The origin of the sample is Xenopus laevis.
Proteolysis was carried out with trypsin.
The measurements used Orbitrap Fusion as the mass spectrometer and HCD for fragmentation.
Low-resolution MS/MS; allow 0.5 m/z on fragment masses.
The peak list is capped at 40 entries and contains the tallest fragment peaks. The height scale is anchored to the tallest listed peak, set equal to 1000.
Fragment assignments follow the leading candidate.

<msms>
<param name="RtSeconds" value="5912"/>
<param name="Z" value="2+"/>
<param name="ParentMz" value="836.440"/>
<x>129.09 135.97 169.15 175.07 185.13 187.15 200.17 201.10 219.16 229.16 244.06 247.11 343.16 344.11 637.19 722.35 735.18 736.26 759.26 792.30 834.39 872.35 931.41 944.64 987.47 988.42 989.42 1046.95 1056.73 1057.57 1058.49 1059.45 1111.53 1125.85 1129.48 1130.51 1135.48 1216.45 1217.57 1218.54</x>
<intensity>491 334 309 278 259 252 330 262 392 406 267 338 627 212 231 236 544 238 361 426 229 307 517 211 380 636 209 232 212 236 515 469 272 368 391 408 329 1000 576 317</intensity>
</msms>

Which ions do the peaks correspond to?
m/z 175.07: y1 +R
m/z 759.26: y6
m/z 872.35: y7 +I
m/z 987.47: y8 +D
m/z 1058.49: y9 +A
m/z 1129.48: y10 +A
m/z 1216.45: y11 +S
m/z 722.35: y13²⁺ +NI
m/z 229.16: b2 +VE
m/z 343.16: b3 +N
m/z 1111.53: y10-H2O
m/z 1217.57: y11 iso1

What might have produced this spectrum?
VENISAADIAEVVWR (99%)

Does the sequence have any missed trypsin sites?
No site was missed.

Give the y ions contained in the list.
y1, y6, y7, y8, y9, y10, y11 and y13.

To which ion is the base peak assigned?
The peak at m/z 1216.45 is the ion y11, which here means the last 11 residues (SAADIAEVVWR), charge 1+.

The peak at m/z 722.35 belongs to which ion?
What appears at m/z 722.35 is y13²⁺, namely the last 13 residues (NISAADIAEVVWR), charge 2+.